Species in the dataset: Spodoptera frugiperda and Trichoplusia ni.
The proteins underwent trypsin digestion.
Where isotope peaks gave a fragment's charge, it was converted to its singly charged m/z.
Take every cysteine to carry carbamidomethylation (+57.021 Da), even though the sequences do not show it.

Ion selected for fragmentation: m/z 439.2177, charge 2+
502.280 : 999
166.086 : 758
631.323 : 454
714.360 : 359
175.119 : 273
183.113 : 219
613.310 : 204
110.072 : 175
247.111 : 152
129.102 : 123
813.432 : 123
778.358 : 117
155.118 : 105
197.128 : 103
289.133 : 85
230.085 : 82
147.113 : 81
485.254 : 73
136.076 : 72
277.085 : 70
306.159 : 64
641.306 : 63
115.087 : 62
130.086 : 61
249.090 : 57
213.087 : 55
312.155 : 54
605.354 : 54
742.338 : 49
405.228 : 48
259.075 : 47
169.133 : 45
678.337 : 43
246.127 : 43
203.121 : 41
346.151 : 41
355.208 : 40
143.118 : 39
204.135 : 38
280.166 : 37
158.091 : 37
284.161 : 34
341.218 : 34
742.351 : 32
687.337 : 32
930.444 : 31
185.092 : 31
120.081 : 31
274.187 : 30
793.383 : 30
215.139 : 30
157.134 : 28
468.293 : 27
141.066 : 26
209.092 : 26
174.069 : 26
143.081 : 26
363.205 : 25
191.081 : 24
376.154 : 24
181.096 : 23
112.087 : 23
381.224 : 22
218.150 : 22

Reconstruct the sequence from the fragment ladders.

Precursor at m/z 439.2177 and 2+, hence neutral mass 876.421 Da.

y ions: C-terminus first, starting mass water plus a proton (19.018):
y1 175.119: +156.101 = R
y2 306.159: +131.040 = M
y3 405.228: +99.069 = V
y4 502.280: +97.052 = P
y5 631.323: +129.043 = E
y6 778.358: +147.035 = M(+15.99)
How far from the last y ion to MH+? 99.07 = V

b series from the N-terminal end, starting value H+ (1.007):
b2 247.111: +246.104 = a gap that fits M(+15.99) + V (order open)
b3 376.154: +129.043 = E

The sequence assigned to this spectrum is VM[+15.9949]EPVMR, and its computed mass is 876.420 Da.

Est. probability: 99%
Peak identities: 502.280 (y(4)), 631.323 (y(5)), 714.360 (y(6)-CH4SO), 175.119 (y(1)), 183.113 (b(2)-CH4SO), 613.310 (y(5)-H2O), 247.111 (b(2)), 778.358 (y(6)), 197.128 (int PV), 289.133 (y(2)-NH3), 485.254 (y(4)-NH3), 277.085 (int M[+15.9949]E), 306.159 (y(2)), 249.090 (int M[+15.9949]E-CO), 312.155 (b(3)-CH4SO), 405.228 (y(3)), 259.075 (int M[+15.9949]E-H2O), 169.133 (int PV-CO), 158.091 (y(1)-NH3), 376.154 (b(3)), 112.087 (immonium R-NH3)